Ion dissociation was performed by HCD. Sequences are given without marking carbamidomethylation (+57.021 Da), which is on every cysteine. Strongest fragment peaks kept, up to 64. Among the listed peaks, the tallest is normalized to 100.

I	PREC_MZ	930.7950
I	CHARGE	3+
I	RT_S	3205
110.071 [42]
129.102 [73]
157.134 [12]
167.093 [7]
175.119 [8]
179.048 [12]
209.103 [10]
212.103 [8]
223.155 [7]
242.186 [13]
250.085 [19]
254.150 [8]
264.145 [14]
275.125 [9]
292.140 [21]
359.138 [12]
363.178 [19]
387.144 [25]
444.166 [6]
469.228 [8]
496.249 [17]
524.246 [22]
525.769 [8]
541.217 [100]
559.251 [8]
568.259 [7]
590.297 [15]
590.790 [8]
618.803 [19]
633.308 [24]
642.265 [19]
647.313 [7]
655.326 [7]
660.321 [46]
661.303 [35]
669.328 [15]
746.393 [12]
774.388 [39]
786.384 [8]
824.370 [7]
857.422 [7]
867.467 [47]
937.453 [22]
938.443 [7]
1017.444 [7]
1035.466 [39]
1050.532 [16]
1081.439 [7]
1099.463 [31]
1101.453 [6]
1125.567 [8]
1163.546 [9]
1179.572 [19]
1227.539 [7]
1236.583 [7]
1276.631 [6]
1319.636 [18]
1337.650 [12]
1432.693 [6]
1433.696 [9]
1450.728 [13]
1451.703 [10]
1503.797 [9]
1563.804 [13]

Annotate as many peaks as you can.
179.048 → y1 +C
250.085 → y2 +A
387.144 → y3 +H
444.166 → y4 +G
541.217 → y5 +P
642.265 → y6 +T
1099.463 → y10
524.246 → b5
661.303 → b6 +H
774.388 → b7 +I
937.453 → b8 +Y
469.228 → b8^2
1050.532 → b9 +L
525.769 → b9^2
1179.572 → b10 +E
590.297 → b10^2
1236.583 → b11 +G
618.803 → b11^2
1337.650 → b12 +T
669.328 → b12^2
1450.728 → b13 +L
1563.804 → b14 +L
1125.567 → b20^2
824.370 → y8-CH4SO
1035.466 → y10-CH4SO
1081.439 → y10-H2O
254.150 → b3-H2O
1319.636 → b12-H2O
660.321 → b12-H2O^2
157.134 → a2
496.249 → a5
633.308 → a6
746.393 → a7
209.103 → internal HA
212.103 → internal PN
242.186 → internal LK
275.125 → internal HH
292.140 → internal PGH
359.138 → internal PNM(ox)
363.178 → internal PGHA
559.251 → internal PNM(ox)VT
110.071 → H immonium

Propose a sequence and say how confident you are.
ALSDHHIYLEGTLLKPNM(ox)VTPGHAC - 99%

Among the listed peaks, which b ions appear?
b5, b6, b7, b8, b9, b10, b11, b12, b13, b14 and b20.

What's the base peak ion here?
That peak, m/z 541.217, is y5: the last 5 residues (PGHAC), charge 1+.